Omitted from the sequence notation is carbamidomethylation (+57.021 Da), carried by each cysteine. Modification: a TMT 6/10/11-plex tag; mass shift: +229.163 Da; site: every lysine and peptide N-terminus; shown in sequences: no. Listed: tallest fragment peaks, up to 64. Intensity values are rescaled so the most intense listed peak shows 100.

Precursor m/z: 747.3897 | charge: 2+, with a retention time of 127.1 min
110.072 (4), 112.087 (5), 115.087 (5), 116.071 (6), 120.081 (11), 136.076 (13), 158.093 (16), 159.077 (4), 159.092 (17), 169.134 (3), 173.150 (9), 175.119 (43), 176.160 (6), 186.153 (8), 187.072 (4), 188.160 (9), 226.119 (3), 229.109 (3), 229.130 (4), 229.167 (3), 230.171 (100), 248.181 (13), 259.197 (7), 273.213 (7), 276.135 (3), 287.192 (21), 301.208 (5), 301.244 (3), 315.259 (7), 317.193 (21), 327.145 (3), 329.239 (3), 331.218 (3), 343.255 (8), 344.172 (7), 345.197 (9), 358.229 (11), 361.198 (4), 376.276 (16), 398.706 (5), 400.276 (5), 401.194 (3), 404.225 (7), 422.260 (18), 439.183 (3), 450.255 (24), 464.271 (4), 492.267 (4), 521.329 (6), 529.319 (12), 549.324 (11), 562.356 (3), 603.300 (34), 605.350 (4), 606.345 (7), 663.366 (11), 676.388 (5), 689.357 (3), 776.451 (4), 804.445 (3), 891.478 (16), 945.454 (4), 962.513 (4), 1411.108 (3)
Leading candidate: GYVGGLDAGNWR
Probability: 99%
PTMs: only the fixed ones
Calculated monoisotopic mass: 1492.7626 Da
Mass error: +1.5 ppm
Intensity explained: 60%
Bond coverage: 10 of 11
Protein's organism: Emiliania huxleyi
Stretches of unproven order: G9-N10
Matched peaks: 175.119 (y(1) +R); 361.198 (y(2) +W); 603.300 (y(5) +AGN); 945.454 (y(9)); 287.192 (b(1) +G); 450.255 (b(2) +Y); 549.324 (b(3) +V); 606.345 (b(4) +G); 663.366 (b(5) +G); 776.451 (b(6) +L); 891.478 (b(7) +D); 962.513 (b(8) +A); 158.093 (y(1)-NH3); 344.172 (y(2)-NH3); 259.197 (a(1)); 422.260 (a(2)); 521.329 (a(3)); 159.077 (internal DA-CO); 187.072 (internal DA); 112.087 (imm. R-NH3); 136.076 (imm. Y); 159.092 (imm. W); 230.171 (intact tag)
Apparently also in the isolation window: LGEFQASVDAAR (2+, m/z 746.90): 317.193 (y(3)); 400.276 (b(2)); 529.319 (b(3)); 676.388 (b(4)); 689.357 (y(7)); 804.445 (b(5))

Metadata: Sample species: Emiliania huxleyi. Protease for the digest: trypsin. Instrument: Q Exactive HF (fragmentation by HCD).